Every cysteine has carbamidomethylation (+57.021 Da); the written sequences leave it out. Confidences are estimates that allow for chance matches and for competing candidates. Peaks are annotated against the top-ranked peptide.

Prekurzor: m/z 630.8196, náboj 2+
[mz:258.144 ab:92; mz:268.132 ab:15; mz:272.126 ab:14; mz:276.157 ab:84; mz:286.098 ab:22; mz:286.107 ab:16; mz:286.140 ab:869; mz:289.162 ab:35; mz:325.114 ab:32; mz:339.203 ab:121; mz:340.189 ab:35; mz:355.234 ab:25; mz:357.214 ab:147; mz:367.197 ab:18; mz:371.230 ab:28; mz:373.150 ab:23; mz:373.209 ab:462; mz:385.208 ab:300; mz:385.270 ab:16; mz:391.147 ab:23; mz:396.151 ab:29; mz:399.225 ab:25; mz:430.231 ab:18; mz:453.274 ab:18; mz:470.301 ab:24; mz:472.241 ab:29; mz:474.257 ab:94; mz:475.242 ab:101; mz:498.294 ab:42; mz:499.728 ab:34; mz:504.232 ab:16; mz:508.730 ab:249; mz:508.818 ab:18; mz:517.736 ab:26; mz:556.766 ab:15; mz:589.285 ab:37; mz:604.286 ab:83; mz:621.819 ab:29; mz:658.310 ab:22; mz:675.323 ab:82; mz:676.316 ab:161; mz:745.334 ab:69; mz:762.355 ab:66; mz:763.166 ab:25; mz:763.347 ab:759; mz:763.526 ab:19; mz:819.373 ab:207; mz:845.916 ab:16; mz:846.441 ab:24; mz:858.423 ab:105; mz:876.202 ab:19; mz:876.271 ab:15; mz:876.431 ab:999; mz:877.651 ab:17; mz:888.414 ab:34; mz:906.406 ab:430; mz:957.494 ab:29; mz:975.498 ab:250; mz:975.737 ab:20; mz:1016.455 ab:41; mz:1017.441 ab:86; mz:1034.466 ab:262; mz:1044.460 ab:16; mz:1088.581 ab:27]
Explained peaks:
a_3	258.14
b_3-H2O	268.13
y_2	276.16
b_3	286.14
a_4	357.21
b_4-H2O	367.20
y_3	373.21
b_4	385.21
internal SSDT	391.15
a_5	470.30
y_4	474.26
b_5	498.29
y_5	589.29
p-H2O(2+)	621.82
y_6-H2O	658.31
y_6	676.32
y_7-H2O	745.33
y_7	763.35
y_8-H2O	858.42
y_8	876.43
y_9-H2O	957.49
y_9	975.50
y_10	1088.58
Interpretation: GDLVISSDTPKE (99%)
Molecular formula: C53H89N13O22; Calculated monoisotopic mass: 1259.6245 Da; Intensity explained: 66%; Source protein: Protein kinase (BHS09_05585, A0AAE6KQS2); Residues: 507-518; Protein's organism: Myxococcus xanthus
Likely also present: LLQSGSAEWNR/2 at m/z 630.82, with y_2 289.16, b_3 355.23, y_3 475.24, y_4 604.29, y_5 675.32, y_6 762.36, y_7 819.37, y_8 906.41, y_9 1034.47

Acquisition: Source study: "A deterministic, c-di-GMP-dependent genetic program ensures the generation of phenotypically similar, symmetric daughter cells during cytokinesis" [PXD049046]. In terms of species, the sample is from Myxococcus xanthus. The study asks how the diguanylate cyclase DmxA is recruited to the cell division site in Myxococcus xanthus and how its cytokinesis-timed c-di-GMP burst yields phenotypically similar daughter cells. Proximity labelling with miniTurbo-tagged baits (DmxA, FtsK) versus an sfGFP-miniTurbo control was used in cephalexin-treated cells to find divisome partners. Sample conditions: material: cells; treatment: biotin 100 µM and cephalexin 35 µg/ml; time: 4 h; medium: 1% CTT liquid medium; extract: streptavidin enrichment of biotinylated proteins, on-bead tryptic digest. Proteolytic enzyme: trypsin. Fragmentation: HCD; instrument: Orbitrap Exploris 480.